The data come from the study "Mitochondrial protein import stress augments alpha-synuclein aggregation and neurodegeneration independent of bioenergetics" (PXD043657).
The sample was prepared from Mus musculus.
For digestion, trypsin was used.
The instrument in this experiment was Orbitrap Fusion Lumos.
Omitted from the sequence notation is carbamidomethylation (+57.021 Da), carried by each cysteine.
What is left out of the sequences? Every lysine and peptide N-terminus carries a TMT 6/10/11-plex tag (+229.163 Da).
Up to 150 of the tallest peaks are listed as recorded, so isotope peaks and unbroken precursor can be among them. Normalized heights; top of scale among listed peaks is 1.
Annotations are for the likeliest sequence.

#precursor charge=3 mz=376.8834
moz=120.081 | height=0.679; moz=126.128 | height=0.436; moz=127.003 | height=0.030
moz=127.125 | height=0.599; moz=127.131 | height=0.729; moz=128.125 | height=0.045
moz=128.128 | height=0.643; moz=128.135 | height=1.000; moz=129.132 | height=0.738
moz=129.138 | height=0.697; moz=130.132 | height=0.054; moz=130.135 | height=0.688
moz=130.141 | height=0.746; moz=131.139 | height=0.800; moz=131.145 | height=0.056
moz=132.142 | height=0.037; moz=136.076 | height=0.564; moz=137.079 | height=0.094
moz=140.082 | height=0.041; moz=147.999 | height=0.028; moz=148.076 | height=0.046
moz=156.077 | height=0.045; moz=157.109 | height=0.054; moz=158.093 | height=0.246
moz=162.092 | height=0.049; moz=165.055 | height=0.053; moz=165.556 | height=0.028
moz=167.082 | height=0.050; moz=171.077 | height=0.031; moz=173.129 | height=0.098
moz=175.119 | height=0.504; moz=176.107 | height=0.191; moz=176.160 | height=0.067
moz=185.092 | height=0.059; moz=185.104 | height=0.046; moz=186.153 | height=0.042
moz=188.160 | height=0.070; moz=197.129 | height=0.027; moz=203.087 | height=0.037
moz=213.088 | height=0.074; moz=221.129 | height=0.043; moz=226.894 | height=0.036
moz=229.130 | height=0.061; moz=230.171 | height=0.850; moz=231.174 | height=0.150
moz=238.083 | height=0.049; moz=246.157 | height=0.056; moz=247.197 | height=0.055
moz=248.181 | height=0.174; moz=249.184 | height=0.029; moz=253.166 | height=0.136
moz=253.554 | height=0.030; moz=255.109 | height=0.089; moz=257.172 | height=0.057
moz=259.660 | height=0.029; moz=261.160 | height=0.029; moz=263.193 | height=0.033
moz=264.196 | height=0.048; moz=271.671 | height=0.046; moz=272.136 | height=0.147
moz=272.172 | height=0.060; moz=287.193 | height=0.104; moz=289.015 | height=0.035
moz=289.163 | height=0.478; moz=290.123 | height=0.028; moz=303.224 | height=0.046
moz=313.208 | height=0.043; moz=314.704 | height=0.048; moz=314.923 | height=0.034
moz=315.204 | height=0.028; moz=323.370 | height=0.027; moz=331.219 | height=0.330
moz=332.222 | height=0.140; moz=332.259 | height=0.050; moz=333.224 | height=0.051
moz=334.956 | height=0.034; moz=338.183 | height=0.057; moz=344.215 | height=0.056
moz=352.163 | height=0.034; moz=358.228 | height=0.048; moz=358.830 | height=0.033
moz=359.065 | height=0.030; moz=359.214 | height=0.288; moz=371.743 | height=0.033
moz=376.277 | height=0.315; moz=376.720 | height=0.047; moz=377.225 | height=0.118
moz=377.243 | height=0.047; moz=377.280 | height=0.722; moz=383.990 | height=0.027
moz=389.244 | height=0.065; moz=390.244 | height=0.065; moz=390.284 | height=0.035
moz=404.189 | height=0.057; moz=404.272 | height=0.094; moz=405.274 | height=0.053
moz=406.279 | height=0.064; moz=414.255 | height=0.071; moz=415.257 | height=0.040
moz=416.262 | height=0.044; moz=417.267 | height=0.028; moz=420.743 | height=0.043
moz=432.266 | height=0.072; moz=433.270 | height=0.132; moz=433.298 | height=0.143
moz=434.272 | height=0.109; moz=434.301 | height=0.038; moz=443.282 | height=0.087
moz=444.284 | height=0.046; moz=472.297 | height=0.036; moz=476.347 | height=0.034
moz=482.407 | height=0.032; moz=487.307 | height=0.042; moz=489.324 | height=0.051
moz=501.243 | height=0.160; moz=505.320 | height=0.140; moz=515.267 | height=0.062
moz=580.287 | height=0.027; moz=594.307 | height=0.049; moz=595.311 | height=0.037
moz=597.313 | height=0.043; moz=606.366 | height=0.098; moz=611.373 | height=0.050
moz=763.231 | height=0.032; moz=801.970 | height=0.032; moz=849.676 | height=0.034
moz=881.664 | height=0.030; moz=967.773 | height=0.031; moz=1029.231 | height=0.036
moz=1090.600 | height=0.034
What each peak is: y1 175.119; y2 289.163; y3 404.189; y4 501.243; b1 359.214; b2 472.297; b3++ 314.704; b5++ 420.743; y1-H2O 157.109; y1-NH3 158.093; y2-NH3 272.136; b3-NH3 611.373; a1 331.219; intact tag 230.171; tag reporter 126.128; tag reporter 127.125; tag reporter 127.131; tag reporter 128.125; tag reporter 128.128; tag reporter 128.135; tag reporter 129.132; tag reporter 129.138; tag reporter 130.132; tag reporter 130.135; tag reporter 130.141; tag reporter 131.139; tag reporter 131.145; tag reporter M+1 132.142; intact tag M+1 231.174; b3++ M+1 315.204; a1 M+1 332.222; a1 M+2 333.224
Peptide candidates:
1. ELRPDNR	99%
Calculated mass: 1127.6250 Da; Error: +3.0 ppm; Share of listed intensity explained: 59%; Bond coverage: 6 of 6; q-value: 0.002; Measured neutral mass: 1127.628 Da; Order not shown by the fragments: none